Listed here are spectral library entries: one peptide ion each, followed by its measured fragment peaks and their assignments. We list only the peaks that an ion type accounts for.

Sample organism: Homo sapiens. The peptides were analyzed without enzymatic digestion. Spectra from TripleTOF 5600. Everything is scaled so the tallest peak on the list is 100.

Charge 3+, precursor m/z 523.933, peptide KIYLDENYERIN
(136.074) 77 "imm. Y"
(402.251) 89 "y(3)"
(405.242) 48 "b(3)"
(513.268) 75 "y(4)-H2O"
(518.337) 31 "b(4)"
(531.288) 96 "y(4)"
(633.357) 40 "b(5)"
(694.351) 100 "y(5)"
(744.398) 25 "b(6)-H2O"
(762.404) 67 "b(6)"
(808.401) 41 "y(6)"
(876.442) 61 "b(7)"
(920.416) 27 "y(7)-NH3"
(1420.734) 36 "b(11)-NH3"
Posterior probability: 99%

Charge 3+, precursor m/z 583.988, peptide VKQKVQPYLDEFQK
(120.082) 13 "imm. F"
(129.103) 100 "y(1)-H2O"
(228.172) 18 "b(2)"
(257.160) 20 "y(2)-H2O"
(338.214) 8 "b(3)-H2O"
(356.232) 32 "b(3)"
(358.162) 12 "internal LDE"
(422.243) 14 "y(3)"
(486.288) 9 "b(8)++"
(489.237) 12 "internal PYLD"
(520.259) 22 "y(8)++"
(551.280) 22 "y(4)"
(578.311) 8 "precursor-NH3+++"
(666.309) 46 "y(5)"
(694.428) 12 "b(6)-NH3"
(711.454) 14 "b(6)"
(753.385) 12 "y(12)-NH3++"
(761.901) 27 "y(12)++"
(779.389) 52 "y(6)"
(825.946) 9 "y(13)++"
(942.464) 20 "y(7)"
(1039.503) 68 "y(8)"
(1504.767) 20 "y(12)-H2O"
Posterior probability: 99%

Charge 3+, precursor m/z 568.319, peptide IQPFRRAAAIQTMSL
(104.054) 15 "imm. M"
(201.123) 9 "y(2)-H2O"
(219.134) 73 "y(2)"
(225.123) 8 "b(2)-NH3"
(242.149) 19 "b(2)"
(506.302) 9 "b(9)++"
(562.847) 18 "b(10)++"
(626.864) 31 "b(11)++"
(668.387) 20 "b(12)-H2O++"
(677.397) 74 "b(12)++"
(731.397) 15 "y(13)++"
(742.910) 100 "b(13)++"
(777.424) 33 "b(14)-H2O++"
(786.426) 54 "b(14)++"
(983.594) 9 "a(9)"
(994.551) 24 "b(9)-NH3"
(1011.578) 9 "b(9)"
(1335.744) 33 "b(12)-H2O"
(1484.834) 17 "b(13)"
Posterior probability: 99%

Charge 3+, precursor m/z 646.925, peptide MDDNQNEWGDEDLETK
(104.055) 7 "imm. M"
(159.092) 35 "imm. W"
(244.093) 7 "internal NE"
(245.074) 9 "internal DE"
(248.158) 19 "y(2)"
(359.196) 10 "y(3)-H2O"
(362.097) 4 "b(3)"
(377.202) 5 "y(3)"
(476.150) 4 "b(4)"
(490.283) 7 "y(4)"
(538.236) 5 "y(9)-NH3++"
(546.742) 9 "y(9)++"
(586.183) 4 "b(5)-H2O"
(587.173) 5 "b(5)-NH3"
(604.201) 17 "b(5)"
(605.311) 6 "y(5)"
(701.217) 9 "b(6)-NH3"
(716.354) 5 "y(6)-H2O"
(718.249) 5 "b(6)"
(734.346) 19 "y(6)"
(829.287) 5 "b(7)-H2O"
(830.268) 16 "b(7)-NH3"
(847.291) 29 "b(7)"
(849.386) 18 "y(7)"
(888.382) 7 "y(8)-H2O"
(906.400) 100 "y(8)"
(1092.481) 43 "y(9)"
Posterior probability: 99%